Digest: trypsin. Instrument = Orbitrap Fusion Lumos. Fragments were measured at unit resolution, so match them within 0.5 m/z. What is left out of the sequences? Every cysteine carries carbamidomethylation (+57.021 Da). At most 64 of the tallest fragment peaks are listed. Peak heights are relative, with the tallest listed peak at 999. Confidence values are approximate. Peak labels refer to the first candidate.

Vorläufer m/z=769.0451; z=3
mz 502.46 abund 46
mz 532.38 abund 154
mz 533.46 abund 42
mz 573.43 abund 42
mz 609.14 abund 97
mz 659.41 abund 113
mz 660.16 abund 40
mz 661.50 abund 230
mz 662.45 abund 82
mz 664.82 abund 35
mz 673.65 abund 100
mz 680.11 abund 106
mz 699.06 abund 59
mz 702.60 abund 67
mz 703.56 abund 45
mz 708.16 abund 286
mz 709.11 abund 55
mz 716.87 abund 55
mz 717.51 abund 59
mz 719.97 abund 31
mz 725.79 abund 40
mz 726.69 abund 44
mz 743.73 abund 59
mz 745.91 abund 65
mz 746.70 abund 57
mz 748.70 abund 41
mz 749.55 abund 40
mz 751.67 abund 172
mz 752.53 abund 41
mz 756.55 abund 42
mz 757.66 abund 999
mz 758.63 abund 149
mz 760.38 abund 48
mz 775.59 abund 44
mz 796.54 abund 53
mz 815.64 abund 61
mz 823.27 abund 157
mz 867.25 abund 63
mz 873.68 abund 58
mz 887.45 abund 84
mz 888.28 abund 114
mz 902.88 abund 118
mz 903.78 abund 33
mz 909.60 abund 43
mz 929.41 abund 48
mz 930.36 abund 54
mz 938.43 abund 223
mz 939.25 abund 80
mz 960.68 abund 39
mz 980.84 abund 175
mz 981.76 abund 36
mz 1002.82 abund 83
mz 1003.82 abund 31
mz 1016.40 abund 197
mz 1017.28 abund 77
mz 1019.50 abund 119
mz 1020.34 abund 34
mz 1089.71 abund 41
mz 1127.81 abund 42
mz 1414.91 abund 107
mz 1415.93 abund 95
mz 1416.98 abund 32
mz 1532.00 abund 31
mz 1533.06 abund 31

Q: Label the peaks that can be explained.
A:
- y4, 532.38
- y5 +E, 661.50
- y7 +VL, 873.68
- y8 +S, 960.68
- y9 +E, 1089.71
- y13(2+), 745.91
- y15(2+) +EL, 867.25
- y16(2+) +A, 902.88
- y17(2+) +A, 938.43
- y18(2+) +E, 1002.82
- b5, 502.46
- b6 +A, 573.43
- b8 +EL, 815.64
- b12(2+), 609.14
- b13(2+) +E, 673.65
- b14(2+) +S, 716.87
- b15 +V, 1532.00
- b16(2+) +L, 823.27
- b17(2+) +E, 887.45
- b18(2+) +W, 980.84
- b19(2+) +A, 1016.40
- y6-H2O, 756.55
- b14-H2O(2+), 708.16
- b15-H2O(2+), 757.66
- y4 M+1, 533.46
- y5 M+1, 662.45
- b15 M+1, 1533.06

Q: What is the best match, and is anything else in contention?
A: (ac)-ASTEAAELDTGKESVLEWAQK
Conf.: high